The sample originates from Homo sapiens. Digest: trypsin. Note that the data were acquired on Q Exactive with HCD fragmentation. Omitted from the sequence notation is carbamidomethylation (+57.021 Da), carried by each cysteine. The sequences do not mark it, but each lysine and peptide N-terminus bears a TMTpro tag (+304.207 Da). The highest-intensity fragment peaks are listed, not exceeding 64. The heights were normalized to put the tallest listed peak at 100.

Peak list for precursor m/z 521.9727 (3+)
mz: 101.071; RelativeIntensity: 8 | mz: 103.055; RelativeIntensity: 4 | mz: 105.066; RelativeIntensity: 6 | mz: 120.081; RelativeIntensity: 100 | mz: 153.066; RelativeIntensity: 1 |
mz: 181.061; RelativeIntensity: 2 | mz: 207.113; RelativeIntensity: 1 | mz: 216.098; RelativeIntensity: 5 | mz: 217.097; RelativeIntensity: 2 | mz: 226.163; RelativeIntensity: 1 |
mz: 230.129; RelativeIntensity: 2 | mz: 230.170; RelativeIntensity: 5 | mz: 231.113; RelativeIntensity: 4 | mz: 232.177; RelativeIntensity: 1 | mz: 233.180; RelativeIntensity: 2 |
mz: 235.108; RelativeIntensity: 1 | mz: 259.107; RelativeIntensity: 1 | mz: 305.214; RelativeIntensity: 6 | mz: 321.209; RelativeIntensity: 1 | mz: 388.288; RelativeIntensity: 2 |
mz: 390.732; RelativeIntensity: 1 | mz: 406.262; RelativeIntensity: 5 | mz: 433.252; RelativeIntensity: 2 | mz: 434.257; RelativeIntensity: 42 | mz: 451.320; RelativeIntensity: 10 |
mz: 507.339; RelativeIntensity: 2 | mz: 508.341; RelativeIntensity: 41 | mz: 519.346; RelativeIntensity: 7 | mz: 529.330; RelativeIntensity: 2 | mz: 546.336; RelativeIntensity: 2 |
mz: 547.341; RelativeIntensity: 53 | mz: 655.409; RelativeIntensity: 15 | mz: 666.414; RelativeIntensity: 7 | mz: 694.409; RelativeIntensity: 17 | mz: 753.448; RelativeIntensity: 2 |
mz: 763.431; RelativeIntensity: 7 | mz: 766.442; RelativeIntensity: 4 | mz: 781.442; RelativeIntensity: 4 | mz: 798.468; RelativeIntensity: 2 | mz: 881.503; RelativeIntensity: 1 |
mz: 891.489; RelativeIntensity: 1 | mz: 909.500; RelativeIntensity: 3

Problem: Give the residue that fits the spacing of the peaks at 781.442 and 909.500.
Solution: A difference of 128.058 is observed; it matches glutamine (Q), residue mass 128.059.

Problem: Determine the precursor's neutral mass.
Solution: Neutral mass = 3 × (m/z − 1.00728) = 1562.896 Da.

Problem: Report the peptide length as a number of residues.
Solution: The peptide has 8 residues.

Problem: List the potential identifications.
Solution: ELFSQFGK
Match confidence: 0.99

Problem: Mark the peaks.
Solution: 101.071 = imm(Q), 120.081 = imm(F), 207.113 = internal FS-CO, 216.098 = internal SQ, 217.097 = internal FS-H2O, 226.163 = y1(2+), 235.108 = internal FS, 305.214 = intact tag, 406.262 = a1, 434.257 = b1, 451.320 = y1, 508.341 = y2, 519.346 = a2, 529.330 = b2-H2O, 547.341 = b2, 655.409 = y3, 666.414 = a3, 694.409 = b3, 753.448 = a4, 763.431 = b4-H2O, 766.442 = y4-NH3, 781.442 = b4, 881.503 = a5, 891.489 = b5-H2O, 909.500 = b5

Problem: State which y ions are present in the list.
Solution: y1, y2 and y3.